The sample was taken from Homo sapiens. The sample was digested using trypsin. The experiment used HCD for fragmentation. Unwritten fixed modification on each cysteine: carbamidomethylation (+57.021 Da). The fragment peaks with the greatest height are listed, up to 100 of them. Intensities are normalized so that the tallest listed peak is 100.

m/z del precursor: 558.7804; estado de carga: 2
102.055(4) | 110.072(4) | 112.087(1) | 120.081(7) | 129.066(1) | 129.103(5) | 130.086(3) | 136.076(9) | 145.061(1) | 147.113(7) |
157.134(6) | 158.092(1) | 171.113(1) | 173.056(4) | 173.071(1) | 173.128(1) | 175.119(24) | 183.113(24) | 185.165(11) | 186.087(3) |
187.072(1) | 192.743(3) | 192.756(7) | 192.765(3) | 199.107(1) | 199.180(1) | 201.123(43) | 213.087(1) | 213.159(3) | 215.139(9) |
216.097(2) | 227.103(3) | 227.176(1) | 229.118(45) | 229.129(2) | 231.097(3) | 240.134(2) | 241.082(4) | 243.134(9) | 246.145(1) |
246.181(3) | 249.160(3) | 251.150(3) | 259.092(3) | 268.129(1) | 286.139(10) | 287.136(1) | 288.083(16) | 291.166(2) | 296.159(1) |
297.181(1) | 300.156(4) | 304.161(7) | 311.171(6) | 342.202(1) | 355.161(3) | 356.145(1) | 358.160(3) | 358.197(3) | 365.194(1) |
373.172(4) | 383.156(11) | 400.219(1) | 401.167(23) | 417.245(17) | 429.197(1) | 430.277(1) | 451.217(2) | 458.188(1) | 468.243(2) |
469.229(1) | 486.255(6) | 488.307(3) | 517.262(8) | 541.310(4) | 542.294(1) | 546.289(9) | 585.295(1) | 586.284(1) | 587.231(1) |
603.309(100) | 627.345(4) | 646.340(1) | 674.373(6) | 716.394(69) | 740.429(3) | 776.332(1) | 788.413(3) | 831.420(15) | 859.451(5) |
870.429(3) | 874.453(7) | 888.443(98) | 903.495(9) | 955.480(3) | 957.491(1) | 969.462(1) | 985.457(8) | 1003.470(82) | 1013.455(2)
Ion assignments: 175.119 y(1) +R, 304.161 y(2) +E, 417.245 y(3) +I, 546.289 y(4) +Q[Deamidated], 603.309 y(5) +G, 716.394 y(6) +L, 831.420 y(7) +D, 888.443 y(8) +G, 1003.470 y(9) +D, 229.118 b(2) +LD, 286.139 b(3) +G, 401.167 b(4) +D, 158.092 y(1)-NH3, 287.136 y(2)-NH3, 400.219 y(3)-NH3, 585.295 y(5)-H2O, 586.284 y(5)-NH3, 870.429 y(8)-H2O, 985.457 y(9)-H2O, 268.129 b(3)-H2O, 383.156 b(4)-H2O, 201.123 a(2), 373.172 a(4), 145.061 internal-DG-CO, 171.113 internal-LG, 173.056 internal-DG, 187.072 internal-GQ[Deamidated], 215.139 internal-Q[Deamidated]I-CO, 243.134 internal-Q[Deamidated]I, 288.083 internal-DGD, 300.156 internal-LGQ[Deamidated], 429.197 internal-GQ[Deamidated]IE, 102.055 E immonium, 112.087 R-NH3 immonium
Likeliest peptide: LDGDLGQ[Deamidated]IER (99%)
Elemental formula: C46H77N13O19
Calculated mass: 1115.5459 Da
Matched intensity: 73%
Bond coverage: 9 of 9
Protein: Envoplakin (EVPL, Q92817)
Observed mass: 1115.546 Da
Order not fixed by the main ion series: none